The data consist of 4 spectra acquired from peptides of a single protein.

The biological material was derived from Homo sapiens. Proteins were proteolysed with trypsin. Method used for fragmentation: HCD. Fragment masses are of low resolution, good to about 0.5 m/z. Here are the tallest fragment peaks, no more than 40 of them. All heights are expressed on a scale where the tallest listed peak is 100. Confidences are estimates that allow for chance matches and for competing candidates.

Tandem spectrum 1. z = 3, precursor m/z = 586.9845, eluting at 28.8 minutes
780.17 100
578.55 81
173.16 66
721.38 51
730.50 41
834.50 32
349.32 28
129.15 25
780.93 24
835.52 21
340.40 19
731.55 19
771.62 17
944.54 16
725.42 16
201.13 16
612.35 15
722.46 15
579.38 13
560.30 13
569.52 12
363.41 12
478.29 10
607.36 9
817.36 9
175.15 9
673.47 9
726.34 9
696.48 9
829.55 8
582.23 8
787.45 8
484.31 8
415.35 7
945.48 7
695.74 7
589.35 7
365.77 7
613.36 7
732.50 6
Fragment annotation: 175.15 -> y1 +R; 478.29 -> y4 +TTT; 607.36 -> y5 +E; 721.38 -> y6 +N; 834.50 -> y7 +I; 695.74 -> y12^2; 780.17 -> y14^2 +PA; 201.13 -> b2 +SI; 589.35 -> y5-H2O; 817.36 -> y7-NH3; 173.16 -> a2; 722.46 -> y6 isotope; 835.52 -> y7 isotope
Top candidate: SIPAKSNNIINETTTR [99%]

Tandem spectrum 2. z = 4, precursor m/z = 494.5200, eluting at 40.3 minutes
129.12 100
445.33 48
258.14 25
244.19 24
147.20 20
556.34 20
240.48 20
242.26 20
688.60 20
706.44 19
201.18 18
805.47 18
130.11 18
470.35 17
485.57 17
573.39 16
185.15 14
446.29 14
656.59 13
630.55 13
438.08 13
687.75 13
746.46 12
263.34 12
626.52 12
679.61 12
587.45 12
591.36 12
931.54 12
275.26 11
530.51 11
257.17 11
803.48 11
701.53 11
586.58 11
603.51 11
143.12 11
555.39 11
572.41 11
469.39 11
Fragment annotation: 147.20 -> y1 +K; 275.26 -> y2 +Q; 445.33 -> y4 +GL; 573.39 -> y5 +Q; 530.51 -> y9^2; 630.55 -> y11^2 +SL; 242.26 -> b2 +LK; 470.35 -> b4 +EV; 129.12 -> y1-H2O; 257.17 -> y2-H2O; 258.14 -> y2-NH3; 555.39 -> y5-H2O; 556.34 -> y5-NH3; 803.48 -> y7 or b7; 931.54 -> y8 or y16^2; 446.29 -> y4 isotope
Top candidate: LKEVMDSLKQETQGLQK [99%]

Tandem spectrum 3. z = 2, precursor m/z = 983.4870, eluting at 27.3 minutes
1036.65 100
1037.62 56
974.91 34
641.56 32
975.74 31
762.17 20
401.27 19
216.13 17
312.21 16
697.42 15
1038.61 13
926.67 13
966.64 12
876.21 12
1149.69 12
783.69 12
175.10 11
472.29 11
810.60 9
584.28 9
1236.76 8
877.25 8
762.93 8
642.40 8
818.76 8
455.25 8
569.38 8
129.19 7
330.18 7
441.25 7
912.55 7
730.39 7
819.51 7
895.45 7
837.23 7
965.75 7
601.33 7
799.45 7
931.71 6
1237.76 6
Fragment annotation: 175.10 -> y1 +R; 441.25 -> y3 +EH; 569.38 -> y4 +K; 697.42 -> y5 +Q; 810.60 -> y6 +I; 1036.65 -> y8 +PE; 1149.69 -> y9 +L; 1236.76 -> y10 +S; 783.69 -> y13^2 +AEE; 876.21 -> y15^2 +NA; 926.67 -> y16^2 +T; 216.13 -> b2 +NT; 330.18 -> b3 +N; 401.27 -> b4 +A; 472.29 -> b5 +A; 601.33 -> b6 +E; 730.39 -> b7 +E; 455.25 -> b5-NH3; 584.28 -> b6-NH3; 799.45 -> b8-H2O; 912.55 -> b9-H2O; 312.21 -> y2 or b3-H2O; 974.91 -> prec-H2O^2; 1037.62 -> y8 isotope; 1237.76 -> y10 isotope
Top candidate: NTNAAEESLPEIQKEHR [99%]

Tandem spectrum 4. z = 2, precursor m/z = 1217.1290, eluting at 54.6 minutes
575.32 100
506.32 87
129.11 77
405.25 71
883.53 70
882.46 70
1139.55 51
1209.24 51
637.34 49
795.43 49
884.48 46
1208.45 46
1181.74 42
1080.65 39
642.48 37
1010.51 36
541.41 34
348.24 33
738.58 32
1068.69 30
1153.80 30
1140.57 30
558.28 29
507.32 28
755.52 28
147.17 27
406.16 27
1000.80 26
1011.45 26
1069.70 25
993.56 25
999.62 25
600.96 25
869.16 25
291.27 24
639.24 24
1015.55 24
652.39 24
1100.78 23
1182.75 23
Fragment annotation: 147.17 -> y1 +K; 291.27 -> y3 +GS; 348.24 -> y4 +G; 405.25 -> y5 +G; 506.32 -> y6 +T; 637.34 -> y7 +M; 795.43 -> y9 +GT; 882.46 -> y10 +S; 1010.51 -> y11 +Q; 1139.55 -> y12 +E; 541.41 -> b4; 642.48 -> b5 +T; 755.52 -> b6 +L; 883.53 -> b7 +Q; 1068.69 -> b9 +GQ; 1181.74 -> b10 +I; 1100.78 -> b21^2; 129.11 -> y1-H2O; 993.56 -> y11-NH3; 1208.45 -> prec-H2O^2; 406.16 -> y5 isotope; 507.32 -> y6 isotope; 884.48 -> b7 isotope; 1011.45 -> y11 isotope; 1069.70 -> b9 isotope; 1140.57 -> y12 isotope; 1182.75 -> b10 isotope
Top candidate: WRVVTLQGQIIEQSGTMTGGGSK [99%]

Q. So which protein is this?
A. Structural maintenance of chromosomes protein 4 (SMC4, Q9NTJ3).

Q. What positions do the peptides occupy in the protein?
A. SIPAKSNNIINETTTR (430-445), LKEVMDSLKQETQGLQK (460-476), WRVVTLQGQIIEQSGTMTGGGSK (735-757), NTNAAEESLPEIQKEHR (975-991).

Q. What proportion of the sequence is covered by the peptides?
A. That is 73 of 1288 residues, so 6%.